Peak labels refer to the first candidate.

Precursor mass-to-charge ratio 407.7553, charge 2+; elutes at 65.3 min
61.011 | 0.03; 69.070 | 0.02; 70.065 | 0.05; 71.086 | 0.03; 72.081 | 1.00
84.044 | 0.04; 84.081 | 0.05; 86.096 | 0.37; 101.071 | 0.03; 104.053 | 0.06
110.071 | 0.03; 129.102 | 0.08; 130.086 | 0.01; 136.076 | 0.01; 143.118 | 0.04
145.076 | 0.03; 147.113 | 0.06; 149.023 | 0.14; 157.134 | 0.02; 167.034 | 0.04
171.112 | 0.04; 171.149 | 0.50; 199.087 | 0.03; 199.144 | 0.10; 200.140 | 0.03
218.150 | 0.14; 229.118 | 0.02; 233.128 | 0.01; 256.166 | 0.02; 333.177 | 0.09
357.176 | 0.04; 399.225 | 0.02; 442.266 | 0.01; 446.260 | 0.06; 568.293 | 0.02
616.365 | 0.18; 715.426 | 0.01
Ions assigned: 147.113 y1+ +K, 218.150 y2+ +A, 333.177 y3+ +D, 446.260 y4+ +I, 616.365 y6+ +GI, 199.144 b2+ +VV, 256.166 b3+ +G, 129.102 y1-H2O+, 130.086 y1-NH3+, 200.140 y2-H2O+, 171.149 a2+, 143.118 int(GI-CO), 171.112 int(GI), 229.118 int(ID), 399.225 int(GIID), 72.081 immonium V, 84.081 immonium K-NH3, 86.096 immonium L/I
Hits:
* VVGIIDAK	firm
Chemical formula: C37H67N9O11 | Monoisotopic mass: 813.4960 Da | Error: +0.1 ppm | Bonds covered: 6 of 7 | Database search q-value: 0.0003 | Protein's organism: Helicobacter pylori

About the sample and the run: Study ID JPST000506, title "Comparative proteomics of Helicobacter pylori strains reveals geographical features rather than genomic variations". The protein sample was treated with trypsin for digestion.